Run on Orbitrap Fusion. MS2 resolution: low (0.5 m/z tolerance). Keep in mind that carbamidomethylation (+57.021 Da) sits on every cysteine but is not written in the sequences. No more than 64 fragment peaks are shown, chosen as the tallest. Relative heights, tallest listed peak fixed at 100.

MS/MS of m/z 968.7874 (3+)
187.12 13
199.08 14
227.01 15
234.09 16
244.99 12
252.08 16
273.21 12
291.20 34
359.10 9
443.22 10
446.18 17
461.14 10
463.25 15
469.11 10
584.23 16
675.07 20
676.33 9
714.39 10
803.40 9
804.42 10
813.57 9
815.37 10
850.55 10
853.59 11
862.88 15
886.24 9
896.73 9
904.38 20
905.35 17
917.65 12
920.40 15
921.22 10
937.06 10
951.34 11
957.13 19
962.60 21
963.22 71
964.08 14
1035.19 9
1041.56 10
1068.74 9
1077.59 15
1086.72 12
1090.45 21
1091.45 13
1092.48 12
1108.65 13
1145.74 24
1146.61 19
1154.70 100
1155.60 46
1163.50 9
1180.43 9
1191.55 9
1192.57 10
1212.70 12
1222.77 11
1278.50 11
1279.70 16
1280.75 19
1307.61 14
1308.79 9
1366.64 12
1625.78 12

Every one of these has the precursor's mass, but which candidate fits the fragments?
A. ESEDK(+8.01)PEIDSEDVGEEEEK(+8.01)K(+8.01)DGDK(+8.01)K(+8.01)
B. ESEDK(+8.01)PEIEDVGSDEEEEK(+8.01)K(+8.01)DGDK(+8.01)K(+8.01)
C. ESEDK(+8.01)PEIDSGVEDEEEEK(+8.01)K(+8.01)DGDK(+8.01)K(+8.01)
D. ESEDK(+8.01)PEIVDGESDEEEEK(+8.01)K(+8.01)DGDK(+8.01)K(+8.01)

B, i.e. ESEDK(+8.01)PEIEDVGSDEEEEK(+8.01)K(+8.01)DGDK(+8.01)K(+8.01). Match counts for b and y ions: 14 for A, 19 for B, 14 for C and 15 for D.

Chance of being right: 0.99
Interpreted peaks:
| m/z | ion |
|---|---|
| 199.08 | b2-H2O |
| 273.21 | y2-H2O |
| 291.20 | y2 |
| 446.18 | y4-NH3 |
| 461.14 | b4 |
| 463.25 | y4 |
| 676.33 | b6-H2O |
| 714.39 | y6 |
| 813.57 | y14^2 |
| 850.55 | y7 |
| 862.88 | y15^2 |
| 917.65 | b24^3 |
| 920.40 | y16^2 |
| 1041.56 | y18^2 |
| 1108.65 | y9 |
| 1154.70 | y20^2 |
| 1163.50 | b10-NH3 |
| 1180.43 | b10 |
| 1212.70 | b21-H2O^2 |
| 1222.77 | y21^2 |
| 1279.70 | b11 |
| 1307.61 | b23^2 |
| 1366.64 | y11 |
| 1625.78 | y14 |